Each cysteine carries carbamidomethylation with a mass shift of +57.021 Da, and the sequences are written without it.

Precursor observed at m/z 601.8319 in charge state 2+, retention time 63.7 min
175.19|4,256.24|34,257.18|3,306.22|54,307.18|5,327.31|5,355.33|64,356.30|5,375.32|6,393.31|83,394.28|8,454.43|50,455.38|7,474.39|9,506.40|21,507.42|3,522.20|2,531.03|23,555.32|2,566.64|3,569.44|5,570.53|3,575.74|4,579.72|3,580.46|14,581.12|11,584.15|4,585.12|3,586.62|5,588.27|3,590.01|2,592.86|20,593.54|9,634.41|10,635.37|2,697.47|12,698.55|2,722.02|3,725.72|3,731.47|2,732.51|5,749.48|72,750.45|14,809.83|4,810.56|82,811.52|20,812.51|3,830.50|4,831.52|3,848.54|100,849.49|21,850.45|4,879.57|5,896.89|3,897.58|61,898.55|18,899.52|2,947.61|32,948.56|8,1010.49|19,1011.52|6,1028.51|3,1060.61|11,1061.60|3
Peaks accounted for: 175.19: y1 +R, 306.22: y2 +M, 393.31: y3 +S, 506.40: y4 +L, 634.41: y5 +Q, 749.48: y6 +D, 848.54: y7 +V, 947.61: y8 +V, 474.39: y8^2, 1060.61: y9 +L, 531.03: y9^2, 256.24: b2 +[+43.0058]-VL, 355.33: b3 +V, 454.43: b4 +V, 569.44: b5 +D, 697.47: b6 +Q, 810.56: b7 +L, 897.58: b8 +S, 1028.51: b9 +M, 731.47: y6-H2O, 732.51: y6-NH3, 830.50: y7-H2O, 879.57: b8-H2O, 1010.49: b9-H2O, 327.31: a3, 592.86: precursor-H2O^2, 356.30: b3 iso1, 394.28: y3 iso1, 455.38: b4 iso1, 507.42: y4 iso1, 570.53: b5 iso1, 635.37: y5 iso1, 698.55: b6 iso1, 750.45: y6 iso1, 811.52: b7 iso1, 849.49: y7 iso1, 898.55: b8 iso1, 948.56: y8 iso1, 1061.60: y9 iso1
Candidates, best first:
  [+43.0058]-VLVVDQLSMR: 90%
Modified residues: carbamylation on the N-terminus | Molecular formula: C51H91N15O16S | Calculated monoisotopic mass: 1201.6489 Da | Intensity explained: 89% | Source protein: Syntaxin-binding protein 1 (Stxbp1, O08599) | Residues: 30-39 | Precursor neutral mass: 1201.649 Da

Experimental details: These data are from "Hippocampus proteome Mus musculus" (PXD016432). In terms of species, the sample is from Mus musculus. Digestion: trypsin. Precursors were fragmented using CID; instrument: Orbitrap Fusion ETD. The fragment scans are low resolution (about ±0.5 m/z).